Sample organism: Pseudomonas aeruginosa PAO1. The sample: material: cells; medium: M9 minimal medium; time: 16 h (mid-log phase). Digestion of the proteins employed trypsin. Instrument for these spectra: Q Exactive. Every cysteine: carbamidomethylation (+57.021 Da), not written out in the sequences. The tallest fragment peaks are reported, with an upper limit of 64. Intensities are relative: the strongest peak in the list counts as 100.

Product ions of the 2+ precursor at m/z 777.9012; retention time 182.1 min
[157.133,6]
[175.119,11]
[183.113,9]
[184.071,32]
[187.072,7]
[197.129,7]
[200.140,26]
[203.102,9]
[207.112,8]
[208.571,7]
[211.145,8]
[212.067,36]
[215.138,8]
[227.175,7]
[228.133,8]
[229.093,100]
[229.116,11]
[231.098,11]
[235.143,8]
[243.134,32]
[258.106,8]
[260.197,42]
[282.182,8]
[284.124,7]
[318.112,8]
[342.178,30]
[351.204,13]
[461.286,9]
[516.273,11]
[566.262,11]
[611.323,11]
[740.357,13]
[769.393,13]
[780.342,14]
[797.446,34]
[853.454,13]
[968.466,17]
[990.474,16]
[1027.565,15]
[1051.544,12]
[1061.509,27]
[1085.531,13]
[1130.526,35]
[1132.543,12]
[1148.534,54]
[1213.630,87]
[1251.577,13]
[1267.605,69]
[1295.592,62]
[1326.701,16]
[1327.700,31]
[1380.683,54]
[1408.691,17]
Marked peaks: y2 at 260.197, y11 at 1213.630, y12 at 1326.701, b2 at 229.093, b3 at 342.178, b7 at 780.342, b9 at 990.474, b10 at 1061.509, b11 at 1148.534, b12 at 1295.592, b13 at 1408.691, b2-NH3 at 212.067, b11-H2O at 1130.526, a12 at 1267.605, parent-NH3^2+ at 769.393, int. VP at 197.129, int. NL-CO at 200.140, int. PL at 211.145, int. NL at 228.133, int. PLA at 282.182
Best match: NNLGEMVPLASFIK and a sodium ion in place of a proton (+21.982 Da), position not fixed by the fragments, 90%
Taxon: Pseudomonas aeruginosa